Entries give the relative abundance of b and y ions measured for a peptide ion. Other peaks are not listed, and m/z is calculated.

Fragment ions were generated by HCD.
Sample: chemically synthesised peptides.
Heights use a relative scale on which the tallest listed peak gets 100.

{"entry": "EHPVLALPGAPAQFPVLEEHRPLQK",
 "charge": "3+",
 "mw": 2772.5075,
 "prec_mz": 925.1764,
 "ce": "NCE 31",
 "msms": [
  {"mz": 267.109, "intensity": 100, "ann": "b2"},
  {"mz": 1007.547, "intensity": 91, "ann": "y18²⁺"},
  {"mz": 1345.759, "intensity": 73, "ann": "y11"},
  {"mz": 647.351, "intensity": 36, "ann": "b6"},
  {"mz": 760.435, "intensity": 35, "ann": "b7"},
  {"mz": 894.991, "intensity": 33, "ann": "y15²⁺"},
  {"mz": 673.383, "intensity": 21, "ann": "y11²⁺"},
  {"mz": 485.308, "intensity": 19, "ann": "y4"},
  {"mz": 778.468, "intensity": 19, "ann": "y6"},
  {"mz": 985.547, "intensity": 18, "ann": "b10"},
  {"mz": 463.230, "intensity": 18, "ann": "b4"},
  {"mz": 576.314, "intensity": 17, "ann": "b5"},
  {"mz": 1492.827, "intensity": 16, "ann": "y12"},
  {"mz": 1036.553, "intensity": 14, "ann": "y8"},
  {"mz": 1064.089, "intensity": 14, "ann": "y19²⁺"},
  {"mz": 907.511, "intensity": 13, "ann": "y7"},
  {"mz": 1149.637, "intensity": 13, "ann": "y9"},
  {"mz": 1788.976, "intensity": 13, "ann": "y15"},
  {"mz": 1254.210, "intensity": 12, "ann": "y23²⁺"},
  {"mz": 364.162, "intensity": 12, "ann": "b3"},
  {"mz": 746.917, "intensity": 10, "ann": "y12²⁺"},
  {"mz": 641.409, "intensity": 8, "ann": "y5"},
  {"mz": 1248.706, "intensity": 6, "ann": "y10"},
  {"mz": 575.322, "intensity": 6, "ann": "y9²⁺"},
  {"mz": 930.510, "intensity": 6, "ann": "y16²⁺"},
  {"mz": 998.531, "intensity": 6, "ann": "b19²⁺"},
  {"mz": 1099.608, "intensity": 5, "ann": "y20²⁺"},
  {"mz": 959.021, "intensity": 5, "ann": "y17²⁺"},
  {"mz": 577.322, "intensity": 4, "ann": "b12²⁺"},
  {"mz": 1620.886, "intensity": 4, "ann": "y13"},
  {"mz": 1156.150, "intensity": 4, "ann": "y21²⁺"},
  {"mz": 914.509, "intensity": 3, "ann": "b9"},
  {"mz": 1691.923, "intensity": 3, "ann": "y14"},
  {"mz": 1153.636, "intensity": 3, "ann": "b12"},
  {"mz": 275.171, "intensity": 3, "ann": "y2"},
  {"mz": 147.113, "intensity": 3, "ann": "y1"},
  {"mz": 1281.695, "intensity": 2, "ann": "b13"},
  {"mz": 493.277, "intensity": 2, "ann": "b10²⁺"},
  {"mz": 389.738, "intensity": 2, "ann": "y6²⁺"},
  {"mz": 1428.763, "intensity": 2, "ann": "b14"},
  {"mz": 857.488, "intensity": 2, "ann": "b8"},
  {"mz": 1205.684, "intensity": 2, "ann": "y22²⁺"},
  {"mz": 454.259, "intensity": 2, "ann": "y7²⁺"},
  {"mz": 457.758, "intensity": 2, "ann": "b9²⁺"},
  {"mz": 541.803, "intensity": 2, "ann": "b11²⁺"},
  {"mz": 810.946, "intensity": 2, "ann": "y13²⁺"},
  {"mz": 518.780, "intensity": 1, "ann": "y8²⁺"},
  {"mz": 846.465, "intensity": 1, "ann": "y14²⁺"},
  {"mz": 624.857, "intensity": 1, "ann": "y10²⁺"},
  {"mz": 1860.013, "intensity": 1, "ann": "y16"},
  {"mz": 1917.034, "intensity": 1, "ann": "y17"}
]}

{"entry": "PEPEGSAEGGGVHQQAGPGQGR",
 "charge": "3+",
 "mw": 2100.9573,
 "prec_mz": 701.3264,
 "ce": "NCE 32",
 "msms": [
  {"mz": 938.438, "intensity": 100, "ann": "y20²⁺"},
  {"mz": 227.103, "intensity": 50, "ann": "b2"},
  {"mz": 825.391, "intensity": 48, "ann": "y18²⁺"},
  {"mz": 889.912, "intensity": 19, "ann": "y19²⁺"},
  {"mz": 653.324, "intensity": 19, "ann": "y14²⁺"},
  {"mz": 571.295, "intensity": 15, "ann": "y6"},
  {"mz": 753.364, "intensity": 15, "ann": "y16²⁺"},
  {"mz": 642.332, "intensity": 15, "ann": "y7"},
  {"mz": 717.845, "intensity": 12, "ann": "y15²⁺"},
  {"mz": 770.390, "intensity": 12, "ann": "y8"},
  {"mz": 796.880, "intensity": 10, "ann": "y17²⁺"},
  {"mz": 898.449, "intensity": 9, "ann": "y9"},
  {"mz": 514.273, "intensity": 9, "ann": "y5"},
  {"mz": 518.258, "intensity": 9, "ann": "y10²⁺"},
  {"mz": 1035.508, "intensity": 8, "ann": "y10"},
  {"mz": 1305.641, "intensity": 5, "ann": "y14"},
  {"mz": 232.140, "intensity": 3, "ann": "y2"},
  {"mz": 1002.960, "intensity": 3, "ann": "y21²⁺"},
  {"mz": 453.198, "intensity": 3, "ann": "b4"},
  {"mz": 624.813, "intensity": 3, "ann": "y13²⁺"},
  {"mz": 175.119, "intensity": 2, "ann": "y1"},
  {"mz": 1248.619, "intensity": 2, "ann": "y13"},
  {"mz": 730.824, "intensity": 2, "ann": "b15²⁺"},
  {"mz": 596.302, "intensity": 1, "ann": "y12²⁺"},
  {"mz": 1204.523, "intensity": 1, "ann": "b13"},
  {"mz": 602.765, "intensity": 1, "ann": "b13²⁺"},
  {"mz": 1434.683, "intensity": 1, "ann": "y15"},
  {"mz": 510.219, "intensity": 1, "ann": "b5"},
  {"mz": 417.220, "intensity": 1, "ann": "y4"},
  {"mz": 597.251, "intensity": 1, "ann": "b6"},
  {"mz": 1191.598, "intensity": 1, "ann": "y12"},
  {"mz": 666.794, "intensity": 1, "ann": "b14²⁺"},
  {"mz": 324.155, "intensity": 1, "ann": "b3"},
  {"mz": 449.728, "intensity": 1, "ann": "y9²⁺"},
  {"mz": 567.792, "intensity": 1, "ann": "y11²⁺"},
  {"mz": 257.640, "intensity": 1, "ann": "y5²⁺"},
  {"mz": 360.199, "intensity": 1, "ann": "y3"}
]}

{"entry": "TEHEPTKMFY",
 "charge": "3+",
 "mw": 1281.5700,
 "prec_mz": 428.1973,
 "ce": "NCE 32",
 "msms": [
  {"mz": 182.081, "intensity": 100, "ann": "y1"},
  {"mz": 497.199, "intensity": 61, "ann": "b4"},
  {"mz": 368.156, "intensity": 59, "ann": "b3"},
  {"mz": 329.150, "intensity": 29, "ann": "y2"},
  {"mz": 477.721, "intensity": 25, "ann": "b8²⁺"},
  {"mz": 588.285, "intensity": 20, "ann": "y4"},
  {"mz": 786.385, "intensity": 15, "ann": "y6"},
  {"mz": 695.299, "intensity": 15, "ann": "b6"},
  {"mz": 551.255, "intensity": 12, "ann": "b9²⁺"},
  {"mz": 689.333, "intensity": 10, "ann": "y5"},
  {"mz": 393.696, "intensity": 9, "ann": "y6²⁺"},
  {"mz": 231.098, "intensity": 9, "ann": "b2"},
  {"mz": 823.394, "intensity": 7, "ann": "b7"},
  {"mz": 412.201, "intensity": 6, "ann": "b7²⁺"},
  {"mz": 594.252, "intensity": 4, "ann": "b5"},
  {"mz": 526.747, "intensity": 3, "ann": "y8²⁺"},
  {"mz": 915.428, "intensity": 3, "ann": "y7"},
  {"mz": 954.435, "intensity": 3, "ann": "b8"},
  {"mz": 591.268, "intensity": 3, "ann": "y9²⁺"},
  {"mz": 345.170, "intensity": 2, "ann": "y5²⁺"},
  {"mz": 297.630, "intensity": 1, "ann": "b5²⁺"},
  {"mz": 184.582, "intensity": 1, "ann": "b3²⁺"}
]}

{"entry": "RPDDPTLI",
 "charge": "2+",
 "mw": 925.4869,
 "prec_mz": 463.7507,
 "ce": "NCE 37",
 "msms": [
  {"mz": 484.215, "intensity": 100, "ann": "b4"},
  {"mz": 682.315, "intensity": 33, "ann": "b6"},
  {"mz": 132.102, "intensity": 28, "ann": "y1"},
  {"mz": 369.188, "intensity": 18, "ann": "b3"},
  {"mz": 245.186, "intensity": 9, "ann": "y2"},
  {"mz": 795.400, "intensity": 7, "ann": "b7"},
  {"mz": 254.161, "intensity": 6, "ann": "b2"},
  {"mz": 581.268, "intensity": 6, "ann": "b5"},
  {"mz": 341.661, "intensity": 1, "ann": "b6²⁺"},
  {"mz": 242.611, "intensity": 1, "ann": "b4²⁺"}
]}

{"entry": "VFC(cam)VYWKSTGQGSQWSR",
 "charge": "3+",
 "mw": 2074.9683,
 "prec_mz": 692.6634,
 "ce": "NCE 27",
 "msms": [
  {"mz": 915.423, "intensity": 100, "ann": "y15²⁺"},
  {"mz": 785.873, "intensity": 71, "ann": "y13²⁺"},
  {"mz": 835.408, "intensity": 49, "ann": "y14²⁺"},
  {"mz": 704.342, "intensity": 33, "ann": "y12²⁺"},
  {"mz": 407.175, "intensity": 26, "ann": "b3"},
  {"mz": 1093.502, "intensity": 26, "ann": "y10"},
  {"mz": 611.302, "intensity": 22, "ann": "y11²⁺"},
  {"mz": 720.342, "intensity": 22, "ann": "y6"},
  {"mz": 247.144, "intensity": 21, "ann": "b2"},
  {"mz": 988.957, "intensity": 16, "ann": "y16²⁺"},
  {"mz": 905.422, "intensity": 12, "ann": "y8"},
  {"mz": 1006.470, "intensity": 10, "ann": "y9"},
  {"mz": 1221.597, "intensity": 7, "ann": "y11"},
  {"mz": 448.230, "intensity": 7, "ann": "y3"},
  {"mz": 663.321, "intensity": 6, "ann": "y5"},
  {"mz": 576.289, "intensity": 5, "ann": "y4"},
  {"mz": 175.119, "intensity": 5, "ann": "y1"},
  {"mz": 848.401, "intensity": 4, "ann": "y7"},
  {"mz": 262.151, "intensity": 4, "ann": "y2"},
  {"mz": 506.243, "intensity": 4, "ann": "b4"},
  {"mz": 1407.676, "intensity": 3, "ann": "y12"},
  {"mz": 1570.740, "intensity": 2, "ann": "y13"},
  {"mz": 669.307, "intensity": 2, "ann": "b5"},
  {"mz": 424.704, "intensity": 1, "ann": "y7²⁺"},
  {"mz": 855.386, "intensity": 1, "ann": "b6"},
  {"mz": 547.255, "intensity": 1, "ann": "y10²⁺"},
  {"mz": 907.920, "intensity": 1, "ann": "b15²⁺"},
  {"mz": 1070.513, "intensity": 1, "ann": "b8"},
  {"mz": 453.215, "intensity": 1, "ann": "y8²⁺"},
  {"mz": 750.851, "intensity": 1, "ann": "b13²⁺"},
  {"mz": 586.284, "intensity": 1, "ann": "b9²⁺"},
  {"mz": 332.164, "intensity": 1, "ann": "y5²⁺"},
  {"mz": 535.760, "intensity": 1, "ann": "b8²⁺"}
]}

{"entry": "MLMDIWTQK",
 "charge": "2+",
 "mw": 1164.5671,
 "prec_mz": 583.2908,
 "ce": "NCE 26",
 "msms": [
  {"mz": 921.450, "intensity": 100, "ann": "y7"},
  {"mz": 245.132, "intensity": 46, "ann": "b2"},
  {"mz": 790.409, "intensity": 33, "ann": "y6"},
  {"mz": 1034.534, "intensity": 24, "ann": "y8"},
  {"mz": 562.298, "intensity": 16, "ann": "y4"},
  {"mz": 675.382, "intensity": 15, "ann": "y5"},
  {"mz": 376.219, "intensity": 12, "ann": "y3"},
  {"mz": 491.199, "intensity": 7, "ann": "b4"},
  {"mz": 517.771, "intensity": 6, "ann": "y8²⁺"},
  {"mz": 461.229, "intensity": 4, "ann": "y7²⁺"},
  {"mz": 147.113, "intensity": 3, "ann": "y1"},
  {"mz": 376.172, "intensity": 3, "ann": "b3"},
  {"mz": 604.283, "intensity": 3, "ann": "b5"}
]}

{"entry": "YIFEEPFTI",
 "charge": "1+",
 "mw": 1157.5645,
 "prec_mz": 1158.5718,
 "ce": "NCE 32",
 "msms": [
  {"mz": 277.155, "intensity": 100, "ann": "b2"},
  {"mz": 477.271, "intensity": 83, "ann": "y4"},
  {"mz": 233.150, "intensity": 51, "ann": "y2"},
  {"mz": 424.223, "intensity": 29, "ann": "b3"},
  {"mz": 553.266, "intensity": 28, "ann": "b4"},
  {"mz": 380.218, "intensity": 20, "ann": "y3"},
  {"mz": 682.308, "intensity": 6, "ann": "b5"},
  {"mz": 606.313, "intensity": 6, "ann": "y5"},
  {"mz": 779.361, "intensity": 4, "ann": "b6"},
  {"mz": 132.102, "intensity": 3, "ann": "y1"}
]}

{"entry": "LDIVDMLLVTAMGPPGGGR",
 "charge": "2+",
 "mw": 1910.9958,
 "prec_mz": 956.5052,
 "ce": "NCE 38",
 "msms": [
  {"mz": 175.119, "intensity": 100, "ann": "y1"},
  {"mz": 597.310, "intensity": 34, "ann": "y7"},
  {"mz": 999.504, "intensity": 33, "ann": "y11"},
  {"mz": 540.289, "intensity": 33, "ann": "y6"},
  {"mz": 900.436, "intensity": 32, "ann": "y10"},
  {"mz": 1112.588, "intensity": 31, "ann": "y12"},
  {"mz": 229.118, "intensity": 29, "ann": "b2"},
  {"mz": 728.351, "intensity": 16, "ann": "y8"},
  {"mz": 799.388, "intensity": 16, "ann": "y9"},
  {"mz": 1225.672, "intensity": 8, "ann": "y13"},
  {"mz": 1471.740, "intensity": 8, "ann": "y15"},
  {"mz": 346.183, "intensity": 7, "ann": "y4"},
  {"mz": 687.338, "intensity": 6, "ann": "b6"}
]}

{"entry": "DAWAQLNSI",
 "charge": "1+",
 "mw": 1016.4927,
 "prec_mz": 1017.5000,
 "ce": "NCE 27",
 "msms": [
  {"mz": 444.188, "intensity": 100, "ann": "b4"},
  {"mz": 373.151, "intensity": 85, "ann": "b3"},
  {"mz": 685.330, "intensity": 76, "ann": "b6"},
  {"mz": 572.246, "intensity": 52, "ann": "b5"},
  {"mz": 574.320, "intensity": 16, "ann": "y5"},
  {"mz": 886.405, "intensity": 13, "ann": "b8"}
]}

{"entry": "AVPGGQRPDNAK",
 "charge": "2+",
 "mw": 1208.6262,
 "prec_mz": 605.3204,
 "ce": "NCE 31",
 "msms": [
  {"mz": 520.268, "intensity": 100, "ann": "y10²⁺"},
  {"mz": 1039.528, "intensity": 15, "ann": "y10"},
  {"mz": 942.475, "intensity": 3, "ann": "y9"},
  {"mz": 171.113, "intensity": 3, "ann": "b2"},
  {"mz": 332.193, "intensity": 3, "ann": "y3"},
  {"mz": 569.802, "intensity": 2, "ann": "y11²⁺"},
  {"mz": 447.220, "intensity": 2, "ann": "y4"},
  {"mz": 147.113, "intensity": 2, "ann": "y1"},
  {"mz": 471.741, "intensity": 2, "ann": "y9²⁺"},
  {"mz": 878.448, "intensity": 1, "ann": "b9"},
  {"mz": 885.454, "intensity": 1, "ann": "y8"},
  {"mz": 544.273, "intensity": 1, "ann": "y5"},
  {"mz": 218.150, "intensity": 1, "ann": "y2"}
]}

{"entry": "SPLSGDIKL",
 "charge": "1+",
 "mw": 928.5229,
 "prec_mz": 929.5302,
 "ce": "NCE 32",
 "msms": [
  {"mz": 557.257, "intensity": 100, "ann": "b6"},
  {"mz": 670.341, "intensity": 33, "ann": "b7"},
  {"mz": 298.176, "intensity": 28, "ann": "b3"},
  {"mz": 260.197, "intensity": 26, "ann": "y2"},
  {"mz": 632.361, "intensity": 20, "ann": "y6"},
  {"mz": 385.208, "intensity": 16, "ann": "b4"},
  {"mz": 185.092, "intensity": 14, "ann": "b2"},
  {"mz": 373.281, "intensity": 14, "ann": "y3"},
  {"mz": 798.436, "intensity": 13, "ann": "b8"},
  {"mz": 545.329, "intensity": 10, "ann": "y5"},
  {"mz": 842.498, "intensity": 8, "ann": "y8"},
  {"mz": 488.308, "intensity": 7, "ann": "y4"},
  {"mz": 745.445, "intensity": 5, "ann": "y7"},
  {"mz": 442.230, "intensity": 3, "ann": "b5"}
]}